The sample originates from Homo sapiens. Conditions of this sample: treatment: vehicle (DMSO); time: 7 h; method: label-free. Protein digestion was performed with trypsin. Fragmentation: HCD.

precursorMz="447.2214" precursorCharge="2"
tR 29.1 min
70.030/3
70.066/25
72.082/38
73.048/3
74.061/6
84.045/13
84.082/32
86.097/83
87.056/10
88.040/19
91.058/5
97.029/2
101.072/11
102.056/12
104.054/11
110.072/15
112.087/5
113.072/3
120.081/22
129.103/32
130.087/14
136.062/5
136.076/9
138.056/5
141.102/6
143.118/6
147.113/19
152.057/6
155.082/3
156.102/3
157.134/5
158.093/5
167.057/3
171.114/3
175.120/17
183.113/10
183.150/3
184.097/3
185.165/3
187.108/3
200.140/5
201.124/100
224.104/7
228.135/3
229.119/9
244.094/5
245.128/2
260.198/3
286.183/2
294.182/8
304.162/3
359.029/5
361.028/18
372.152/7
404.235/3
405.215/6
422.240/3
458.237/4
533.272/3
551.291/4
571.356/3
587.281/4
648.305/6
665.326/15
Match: DLNEQFK
Match confidence: high, 95%
Not ruled out: none in contention
PTMs: none
Monoisotopic mass: 892.4290 Da
Intensity explained: 62%
Protein's organism: Homo sapiens
Residues whose order the peaks leave open: D1-L2, N3-E4
Matched peaks: 147.11 [y1] | 294.18 [y2] | 422.24 [y3] | 665.33 [y5] | 229.12 [b2] | 129.10 [y1-H2O] | 130.09 [y1-NH3] | 405.22 [y3-NH3] | 533.27 [y4-H2O] | 648.31 [y5-NH3] | 88.04 [a1] | 201.12 [a2] | 200.14 [LN-CO internal] | 228.14 [LN internal] | 244.09 [NE internal] | 372.15 [NEQ internal] | 84.05 [imm E-H2O] | 84.08 [imm K-NH3] | 86.10 [imm L/I] | 87.06 [imm N] | 101.07 [imm Q] | 102.06 [imm E] | 120.08 [imm F]